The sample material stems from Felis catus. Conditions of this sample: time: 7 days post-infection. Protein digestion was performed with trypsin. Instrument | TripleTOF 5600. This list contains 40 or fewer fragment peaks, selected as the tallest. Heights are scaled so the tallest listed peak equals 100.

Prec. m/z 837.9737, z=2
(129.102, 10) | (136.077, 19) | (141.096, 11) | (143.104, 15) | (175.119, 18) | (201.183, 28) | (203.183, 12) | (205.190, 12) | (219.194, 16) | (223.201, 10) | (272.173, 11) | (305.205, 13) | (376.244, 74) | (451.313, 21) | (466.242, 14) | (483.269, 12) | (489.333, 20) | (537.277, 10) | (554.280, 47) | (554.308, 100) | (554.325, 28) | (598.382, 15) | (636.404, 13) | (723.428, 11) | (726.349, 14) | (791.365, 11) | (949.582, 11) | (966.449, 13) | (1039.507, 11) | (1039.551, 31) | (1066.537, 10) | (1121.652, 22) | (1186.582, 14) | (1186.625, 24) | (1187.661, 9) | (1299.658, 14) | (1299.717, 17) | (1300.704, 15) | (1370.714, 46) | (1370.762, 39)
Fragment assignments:
175.119	y(1)+
272.173	y(2)+
483.269	y(5)+
554.308	y(6)+
726.349	y(8)+
1039.551	y(11)+
1186.625	y(12)+
1299.717	y(13)+
376.244	b(1)+
489.333	b(2)+
636.404	b(3)+
723.428	b(4)+
1121.652	b(8)+
466.242	y(5)-NH3+
537.277	y(6)-NH3+
Suggested sequence: (itraq8)-ALFSLLGDAPGGPR, very strong, 99%
PTMs: an iTRAQ 8-plex tag on the N-terminus
Formula: C69[13C]7H123N20[15N]O21
Precursor mass error: -4.7 ppm
Share of listed intensity explained: 47%
Bond coverage: 9 of 13
Organism: Felis catus
Neutral mass: 1673.933 Da
Order not fixed by the main ion series: G7-D8, P10-G12